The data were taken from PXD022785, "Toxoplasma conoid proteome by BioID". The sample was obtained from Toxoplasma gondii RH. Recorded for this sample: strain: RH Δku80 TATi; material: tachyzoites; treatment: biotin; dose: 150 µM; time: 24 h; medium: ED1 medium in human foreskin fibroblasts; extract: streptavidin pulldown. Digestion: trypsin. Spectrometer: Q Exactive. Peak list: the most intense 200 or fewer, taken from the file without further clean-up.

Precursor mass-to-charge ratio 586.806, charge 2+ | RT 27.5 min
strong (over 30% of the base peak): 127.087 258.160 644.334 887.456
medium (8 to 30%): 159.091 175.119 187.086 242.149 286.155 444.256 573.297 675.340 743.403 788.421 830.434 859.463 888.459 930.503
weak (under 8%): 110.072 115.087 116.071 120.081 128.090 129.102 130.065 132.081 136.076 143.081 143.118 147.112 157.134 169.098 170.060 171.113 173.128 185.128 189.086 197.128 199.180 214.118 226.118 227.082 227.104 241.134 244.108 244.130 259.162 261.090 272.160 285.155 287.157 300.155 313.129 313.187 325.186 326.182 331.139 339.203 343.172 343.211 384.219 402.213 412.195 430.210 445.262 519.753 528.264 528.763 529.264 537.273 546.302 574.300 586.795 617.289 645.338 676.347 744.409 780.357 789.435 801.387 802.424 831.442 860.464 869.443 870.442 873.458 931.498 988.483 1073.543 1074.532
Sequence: VWGSVAETPAR
Chance of being right: 99%
PTMs: none
Calculated mass: 1171.5986 Da
Share of listed intensity explained: 62%
Bond coverage: 9 of 10
Protein match: Alveolin domain containing intermediate filament IMC9 (BN1205_067190, B9Q7Y8)
Residues: 175-185
Species: Toxoplasma gondii
Order taken from the database: P9-A10
Fragment ions:
175.12 y1
343.21 y3
444.26 y4
573.30 y5
644.33 y6
743.40 y7
830.43 y8
887.46 y9
1073.54 y10
537.27 y10++
286.16 b2
343.17 b3
430.21 b4
326.18 y3-NH3
869.44 y9-H2O
528.26 y10-H2O++
528.76 y10-NH3++
412.20 b4-H2O
258.16 a2
402.21 a4
143.12 int(VA-CO)
169.10 int(PA)
171.11 int(VA)
226.12 int(GSV-H2O)
244.11 int(WG)
244.13 int(GSV)
300.16 int(VAE)
313.13 int(WGS-H2O)
331.14 int(WGS)
159.09 Imm-W
259.16 a2 isotope
287.16 b2 isotope
445.26 y4 isotope
529.26 y10-NH3++ isotope
574.30 y5 isotope
645.34 y6 isotope
744.41 y7 isotope
831.44 y8 isotope
870.44 y9-H2O isotope
888.46 y9 isotope